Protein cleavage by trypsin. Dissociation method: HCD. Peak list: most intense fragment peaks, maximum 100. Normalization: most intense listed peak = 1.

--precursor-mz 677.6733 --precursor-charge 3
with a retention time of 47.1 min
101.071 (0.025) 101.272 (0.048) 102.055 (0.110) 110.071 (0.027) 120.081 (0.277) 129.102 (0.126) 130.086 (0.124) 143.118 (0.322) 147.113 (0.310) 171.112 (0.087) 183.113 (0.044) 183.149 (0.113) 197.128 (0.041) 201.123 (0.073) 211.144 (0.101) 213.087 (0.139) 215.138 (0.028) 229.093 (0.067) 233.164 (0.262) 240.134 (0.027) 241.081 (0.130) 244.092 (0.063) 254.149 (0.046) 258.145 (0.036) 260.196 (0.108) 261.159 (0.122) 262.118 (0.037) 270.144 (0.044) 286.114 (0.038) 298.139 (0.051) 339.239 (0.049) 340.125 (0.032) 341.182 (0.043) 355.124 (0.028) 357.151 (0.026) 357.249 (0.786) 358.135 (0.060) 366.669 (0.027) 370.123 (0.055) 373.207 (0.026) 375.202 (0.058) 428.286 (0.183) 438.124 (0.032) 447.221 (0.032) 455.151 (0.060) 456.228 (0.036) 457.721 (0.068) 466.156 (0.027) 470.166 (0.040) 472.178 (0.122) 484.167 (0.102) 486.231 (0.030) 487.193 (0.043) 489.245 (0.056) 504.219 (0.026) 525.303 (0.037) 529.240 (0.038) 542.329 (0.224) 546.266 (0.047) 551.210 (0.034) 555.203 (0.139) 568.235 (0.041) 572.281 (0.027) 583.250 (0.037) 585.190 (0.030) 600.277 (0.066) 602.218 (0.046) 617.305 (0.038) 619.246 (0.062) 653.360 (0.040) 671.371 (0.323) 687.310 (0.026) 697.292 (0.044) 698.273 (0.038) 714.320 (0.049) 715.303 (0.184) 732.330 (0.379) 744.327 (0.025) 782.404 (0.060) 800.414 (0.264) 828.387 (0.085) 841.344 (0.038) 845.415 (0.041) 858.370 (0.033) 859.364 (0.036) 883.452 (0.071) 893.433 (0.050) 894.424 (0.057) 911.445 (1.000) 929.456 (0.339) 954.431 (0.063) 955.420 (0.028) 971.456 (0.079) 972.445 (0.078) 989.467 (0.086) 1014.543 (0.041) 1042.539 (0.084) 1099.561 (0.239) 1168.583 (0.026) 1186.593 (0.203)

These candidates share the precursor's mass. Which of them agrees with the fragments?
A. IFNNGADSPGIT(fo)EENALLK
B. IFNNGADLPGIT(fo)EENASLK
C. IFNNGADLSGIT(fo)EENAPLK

Best fit: C
Match counts for b and y ions: 8 for A, 10 for B and 19 for C.

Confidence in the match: probable
Ions assigned:
ion	m/z
immonium E	102.055
immonium F	120.081
y1-H2O	129.102
y1-NH3	130.086
GI-CO internal	143.118
y1	147.113
GI internal	171.112
LS-H2O internal	183.113
PL-CO internal	183.149
LS internal	201.123
PL internal	211.144
NN internal	229.093
a2	233.164
LSG-H2O internal	240.134
EN internal	244.092
LSG internal	258.145
y2	260.196
b2	261.159
FN internal	262.118
NNG internal	286.114
y3-H2O	339.239
NNGA internal	357.151
y3	357.249
NGAD internal	358.135
b3	375.202
y4	428.286
y8-H2O(2+)	456.228
b4	489.245
y5-NH3	525.303
b5-NH3	529.240
y5	542.329
b5	546.266
b6-NH3	600.277
b6	617.305
y6-H2O	653.360
y6	671.371
b7-H2O	714.320
b7-NH3	715.303
b7	732.330
y7-H2O	782.404
y7	800.414
b8-NH3	828.387
b8	845.415
y8-H2O	911.445
y8	929.456
b10-H2O	971.456
b10-NH3	972.445
b10	989.467
y9	1042.539
y10	1099.561
y11-H2O	1168.583
y11	1186.593